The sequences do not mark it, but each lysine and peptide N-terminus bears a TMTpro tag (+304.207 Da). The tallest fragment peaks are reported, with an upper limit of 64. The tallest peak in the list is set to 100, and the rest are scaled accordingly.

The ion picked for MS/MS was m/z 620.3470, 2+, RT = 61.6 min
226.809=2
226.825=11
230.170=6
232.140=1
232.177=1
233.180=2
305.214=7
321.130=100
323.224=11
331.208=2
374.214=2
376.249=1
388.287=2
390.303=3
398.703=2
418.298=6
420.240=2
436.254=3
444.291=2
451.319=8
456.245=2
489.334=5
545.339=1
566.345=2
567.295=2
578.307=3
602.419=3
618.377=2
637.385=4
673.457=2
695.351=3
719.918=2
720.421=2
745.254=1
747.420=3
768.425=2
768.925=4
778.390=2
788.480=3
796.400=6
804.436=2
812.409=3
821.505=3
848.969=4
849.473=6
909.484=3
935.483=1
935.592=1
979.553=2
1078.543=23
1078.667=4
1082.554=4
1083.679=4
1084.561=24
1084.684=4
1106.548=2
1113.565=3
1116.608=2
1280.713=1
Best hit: MMQTIVGR
Conf.: probable
Calculated monoisotopic mass: 1238.6800 Da | Intensity explained: 10% | Bond coverage: 6 of 7 | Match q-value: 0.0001 | Protein's organism: Bdellovibrio bacteriovorus
Peak identities: {"232.140": "y2", "305.214": "whole tag", "331.208": "y3", "436.254": "b1", "444.291": "y4", "545.339": "y5", "567.295": "b2", "695.351": "b3", "778.390": "b4-H2O", "796.400": "b4", "804.436": "y7", "909.484": "b5"}

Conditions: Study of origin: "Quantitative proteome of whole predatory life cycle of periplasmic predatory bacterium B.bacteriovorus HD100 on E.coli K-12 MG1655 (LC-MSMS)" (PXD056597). The biological material was derived from Bdellovibrio bacteriovorus HD100. Sample conditions: strain: HD100 and K-12 MG1655; material: cell pellet; genotype: wild type; medium: Ca/HEPES buffer. For digestion, trypsin was used. MS instrument: Orbitrap Fusion Lumos.